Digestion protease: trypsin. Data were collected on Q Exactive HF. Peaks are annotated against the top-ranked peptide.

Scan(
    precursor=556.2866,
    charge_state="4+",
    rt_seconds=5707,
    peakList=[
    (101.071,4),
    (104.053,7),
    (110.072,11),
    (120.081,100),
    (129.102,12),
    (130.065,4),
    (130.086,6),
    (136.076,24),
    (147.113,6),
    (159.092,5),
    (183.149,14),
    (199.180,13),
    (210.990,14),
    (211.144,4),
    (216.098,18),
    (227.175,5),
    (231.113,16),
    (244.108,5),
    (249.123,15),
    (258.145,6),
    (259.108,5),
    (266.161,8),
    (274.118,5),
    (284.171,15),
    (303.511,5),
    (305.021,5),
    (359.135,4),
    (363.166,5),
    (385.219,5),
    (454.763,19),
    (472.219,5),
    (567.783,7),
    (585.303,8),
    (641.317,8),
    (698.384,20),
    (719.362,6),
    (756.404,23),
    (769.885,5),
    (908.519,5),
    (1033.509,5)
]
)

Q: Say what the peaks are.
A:
y1 +K: 147.113
y2 +H: 284.171
y6: 756.404
y8 +NY: 1033.509
y9++ +T: 567.783
y10++ +F: 641.317
y12++ +GV: 719.362
y13++ +T: 769.885
b2 +LL: 227.175
b5 +DWG: 585.303
y1-H2O: 129.102
y1-NH3: 130.086
y2-H2O: 266.161
a2: 199.180
TN internal: 216.098
FT-H2O internal: 231.113
WG internal: 244.108
FT internal: 249.123
GVT internal: 258.145
DWG internal: 359.135
FTN internal: 363.166
LDWG internal: 472.219
H immonium: 110.072
F immonium: 120.081
Y immonium: 136.076
W immonium: 159.092

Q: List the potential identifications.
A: {"LLDWGVTGVFTNYPDLFHK": 0.99}